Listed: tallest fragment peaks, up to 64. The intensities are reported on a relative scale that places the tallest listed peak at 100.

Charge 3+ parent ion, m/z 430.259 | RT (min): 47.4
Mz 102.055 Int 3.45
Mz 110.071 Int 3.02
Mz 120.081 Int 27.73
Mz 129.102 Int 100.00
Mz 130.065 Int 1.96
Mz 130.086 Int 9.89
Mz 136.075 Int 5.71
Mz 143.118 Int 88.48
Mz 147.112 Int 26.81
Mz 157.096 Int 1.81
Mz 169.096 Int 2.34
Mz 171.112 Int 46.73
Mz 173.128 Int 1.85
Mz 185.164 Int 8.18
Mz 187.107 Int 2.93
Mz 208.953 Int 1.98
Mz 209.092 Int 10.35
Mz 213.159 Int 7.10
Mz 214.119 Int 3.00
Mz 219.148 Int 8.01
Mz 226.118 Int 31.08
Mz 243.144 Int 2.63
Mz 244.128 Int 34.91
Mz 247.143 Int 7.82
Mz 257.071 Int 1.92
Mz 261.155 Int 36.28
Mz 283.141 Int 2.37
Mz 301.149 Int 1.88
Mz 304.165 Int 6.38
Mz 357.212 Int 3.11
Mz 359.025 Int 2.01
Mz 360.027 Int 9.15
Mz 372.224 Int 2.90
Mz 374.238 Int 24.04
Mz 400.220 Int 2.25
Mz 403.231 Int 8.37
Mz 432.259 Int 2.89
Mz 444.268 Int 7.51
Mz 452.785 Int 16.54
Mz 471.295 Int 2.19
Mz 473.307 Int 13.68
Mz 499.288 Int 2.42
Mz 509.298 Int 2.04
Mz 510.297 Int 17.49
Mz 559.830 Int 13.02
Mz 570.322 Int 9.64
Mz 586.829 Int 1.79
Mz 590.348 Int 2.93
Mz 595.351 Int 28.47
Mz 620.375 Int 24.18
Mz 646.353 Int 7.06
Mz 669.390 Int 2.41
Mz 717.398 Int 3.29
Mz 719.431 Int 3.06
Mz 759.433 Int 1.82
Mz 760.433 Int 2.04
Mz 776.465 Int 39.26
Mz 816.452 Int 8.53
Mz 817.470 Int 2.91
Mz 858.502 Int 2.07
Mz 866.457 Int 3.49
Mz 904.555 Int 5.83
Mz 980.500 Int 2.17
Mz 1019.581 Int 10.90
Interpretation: VAVDKGVFVLNK
Match probability: 99%
Modifications: none; Calculated mass: 1287.7551 Da; Matched intensity: 84%; Protein: Complement C3 (C3, P01024); Measured neutral mass: 1287.755 Da; Order taken from the database: none
Labelled peaks: 147.112 y1 | 261.155 y2 | 374.238 y3 | 473.307 y4 | 620.375 y5 | 776.465 y7 | 904.555 y8 | 452.785 y8^2 | 1019.581 y9 | 510.297 y9^2 | 559.830 y10^2 | 595.351 y11^2 | 171.112 b2 | 570.322 b6 | 669.390 b7 | 816.452 b8 | 129.102 y1-H2O | 130.086 y1-NH3 | 243.144 y2-H2O | 244.128 y2-NH3 | 357.212 y3-NH3 | 759.433 y7-NH3 | 444.268 y8-NH3^2 | 400.220 b8-NH3^2 | 143.118 a2 | 157.096 internal GV | 185.164 internal VL-CO | 213.159 internal VL | 219.148 internal VF-CO | 247.143 internal VF | 301.149 internal DKG | 304.165 internal GVF | 403.231 internal GVFV | 432.259 internal KGVF | 120.081 immonium F

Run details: Species sampled: Homo sapiens. Sample details: material: ejaculated spermatozoa. Fragmentation type: HCD.